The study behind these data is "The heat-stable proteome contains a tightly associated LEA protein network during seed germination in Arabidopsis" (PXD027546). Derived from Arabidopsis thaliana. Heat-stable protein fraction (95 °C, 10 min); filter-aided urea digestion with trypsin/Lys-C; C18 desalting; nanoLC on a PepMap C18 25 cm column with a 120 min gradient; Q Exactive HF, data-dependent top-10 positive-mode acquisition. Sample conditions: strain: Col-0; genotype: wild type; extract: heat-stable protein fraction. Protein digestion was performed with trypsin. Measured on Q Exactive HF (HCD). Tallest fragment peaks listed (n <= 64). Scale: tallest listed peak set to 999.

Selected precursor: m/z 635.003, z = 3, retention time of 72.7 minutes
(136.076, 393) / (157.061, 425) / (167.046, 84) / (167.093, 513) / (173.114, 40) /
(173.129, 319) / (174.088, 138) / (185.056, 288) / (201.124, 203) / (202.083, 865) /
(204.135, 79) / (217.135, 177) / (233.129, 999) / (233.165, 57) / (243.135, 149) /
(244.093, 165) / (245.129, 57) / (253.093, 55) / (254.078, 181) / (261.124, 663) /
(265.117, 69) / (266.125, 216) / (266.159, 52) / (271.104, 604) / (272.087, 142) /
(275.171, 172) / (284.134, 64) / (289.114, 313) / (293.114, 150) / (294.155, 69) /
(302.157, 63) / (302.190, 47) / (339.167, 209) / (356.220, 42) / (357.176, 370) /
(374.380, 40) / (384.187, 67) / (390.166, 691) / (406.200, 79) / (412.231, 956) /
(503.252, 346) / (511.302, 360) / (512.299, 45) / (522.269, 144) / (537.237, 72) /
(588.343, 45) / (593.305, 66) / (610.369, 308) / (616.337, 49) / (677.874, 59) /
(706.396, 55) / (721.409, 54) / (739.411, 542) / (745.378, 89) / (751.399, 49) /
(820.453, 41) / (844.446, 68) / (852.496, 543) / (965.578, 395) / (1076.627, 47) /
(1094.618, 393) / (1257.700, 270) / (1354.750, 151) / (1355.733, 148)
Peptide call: none found